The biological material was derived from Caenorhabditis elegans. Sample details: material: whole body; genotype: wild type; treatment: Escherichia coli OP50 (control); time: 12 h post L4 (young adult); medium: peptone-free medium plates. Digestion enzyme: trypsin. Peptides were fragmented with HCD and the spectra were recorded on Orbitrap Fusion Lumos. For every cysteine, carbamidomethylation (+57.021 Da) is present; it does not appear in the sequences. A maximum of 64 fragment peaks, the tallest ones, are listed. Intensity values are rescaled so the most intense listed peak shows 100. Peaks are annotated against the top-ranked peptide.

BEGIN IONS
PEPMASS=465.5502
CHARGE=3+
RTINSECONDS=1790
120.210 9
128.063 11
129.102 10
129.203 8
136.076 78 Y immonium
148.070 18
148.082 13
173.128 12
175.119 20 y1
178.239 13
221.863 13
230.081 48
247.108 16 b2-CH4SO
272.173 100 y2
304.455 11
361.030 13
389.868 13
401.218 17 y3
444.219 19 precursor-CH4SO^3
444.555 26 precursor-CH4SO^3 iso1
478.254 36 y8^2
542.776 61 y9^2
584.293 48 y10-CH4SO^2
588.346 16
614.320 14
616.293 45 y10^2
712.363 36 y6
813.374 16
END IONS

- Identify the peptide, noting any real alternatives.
  YM[+15.9949]ESRPVDEPR [very strong, 99%]

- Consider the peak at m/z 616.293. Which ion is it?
  m/z: 616.293 | Ion: y10^2 | Description: the last 10 residues (MESRPVDEPR), charge 2+

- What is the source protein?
  Cuticle collagen bli-1 (bli-1, Q09457), residues 715 to 725.

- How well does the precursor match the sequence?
  -0.6 ppm, based on a calculated m/z of 465.5505.

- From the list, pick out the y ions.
  y1, y2, y3, y6, y8, y9 and y10.